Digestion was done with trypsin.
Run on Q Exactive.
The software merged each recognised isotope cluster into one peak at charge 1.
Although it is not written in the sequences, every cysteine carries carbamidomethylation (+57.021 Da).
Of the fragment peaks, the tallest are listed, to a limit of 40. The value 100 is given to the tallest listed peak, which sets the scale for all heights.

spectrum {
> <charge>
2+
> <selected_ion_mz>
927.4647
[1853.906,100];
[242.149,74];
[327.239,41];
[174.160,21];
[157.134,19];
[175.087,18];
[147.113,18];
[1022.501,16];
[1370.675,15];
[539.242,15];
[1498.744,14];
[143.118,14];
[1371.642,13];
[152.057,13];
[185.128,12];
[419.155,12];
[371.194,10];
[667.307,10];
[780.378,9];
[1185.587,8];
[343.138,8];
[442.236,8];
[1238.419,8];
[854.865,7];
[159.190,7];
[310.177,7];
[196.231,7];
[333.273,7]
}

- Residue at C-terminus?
  K, lysine.

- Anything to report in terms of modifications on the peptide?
  None.

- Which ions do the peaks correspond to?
  147.113 = y1; 310.177 = y2; 539.242 = y4; 667.307 = y5; 780.378 = y6; 1022.501 = y8; 1185.587 = y9; 1370.675 = y11; 185.128 = b2; 242.149 = b3; 157.134 = a2; 371.194 = internal-AGIE

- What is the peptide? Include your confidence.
  LAGIEANYELLQNDYK
Confidence: firm

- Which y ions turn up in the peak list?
  y1, y2, y4, y5, y6, y8, y9 and y11.